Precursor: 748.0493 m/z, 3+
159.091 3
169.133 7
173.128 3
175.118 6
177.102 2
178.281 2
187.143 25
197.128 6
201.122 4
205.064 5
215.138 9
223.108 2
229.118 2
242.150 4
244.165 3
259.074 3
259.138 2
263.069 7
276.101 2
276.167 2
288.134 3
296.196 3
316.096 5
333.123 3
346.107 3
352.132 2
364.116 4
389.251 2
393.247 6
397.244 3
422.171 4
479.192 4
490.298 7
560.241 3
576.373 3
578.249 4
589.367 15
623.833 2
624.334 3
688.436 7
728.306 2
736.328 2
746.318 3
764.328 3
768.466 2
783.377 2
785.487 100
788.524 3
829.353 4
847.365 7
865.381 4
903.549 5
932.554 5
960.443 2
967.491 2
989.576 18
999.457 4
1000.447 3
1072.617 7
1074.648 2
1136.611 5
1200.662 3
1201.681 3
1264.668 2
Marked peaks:
175.118	y1+ +R
276.167	y2+ +T
389.251	y3+ +I
490.298	y4+ +T
589.367	y5+ +V
688.436	y6+ +V
785.487	y7+ +P
393.247	y7++
932.554	y8+ +F
989.576	y9+ +G
1136.611	y10+ +M[Oxidation]
1264.668	y11+ +Q
215.138	b2+ +TI
578.249	b5+ +M[Oxidation]DT
764.328	b6+ +W
865.381	b7+ +T
259.138	y2-NH3+
768.466	y7-NH3+
1072.617	y10-CH4SO+
623.833	y11-H2O++
197.128	b2-H2O+
560.241	b5-H2O+
746.318	b6-H2O+
847.365	b7-H2O+
960.443	b8-H2O+
187.143	a2+
736.328	a6+
173.128	int VT-CO
201.122	int VT
205.064	int M[Oxidation]G
242.150	int LQ
263.069	int M[Oxidation]D
276.101	int QM[Oxidation]
288.134	int TW
296.196	int PVV
333.123	int QM[Oxidation]G
346.107	int M[Oxidation]DT-H2O
352.132	int M[Oxidation]GF
364.116	int M[Oxidation]DT
397.244	int PVVT
159.091	imm(W)
624.334	y11-H2O++ M+1
Leading candidate: TIM[Oxidation]DTWTLQM[Oxidation]GFPVVTITR, near certain
Theoretical neutral mass: 2241.1174 Da | Precursor error: +3.9 ppm | Matched intensity: 81% | Precursor neutral mass: 2241.126 Da | Order not fixed by the main ion series: T1-I2, M3-T5

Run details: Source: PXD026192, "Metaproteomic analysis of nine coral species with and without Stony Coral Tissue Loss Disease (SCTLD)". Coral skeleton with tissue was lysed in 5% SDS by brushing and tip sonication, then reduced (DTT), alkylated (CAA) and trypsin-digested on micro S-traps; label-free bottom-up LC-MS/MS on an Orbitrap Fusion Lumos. Recorded for this sample: organism: Meandrina meandrites; material: coral nubbin (tissue with skeleton). Peptides were produced with trypsin as the protease. Note that the instrument was Orbitrap Fusion Lumos.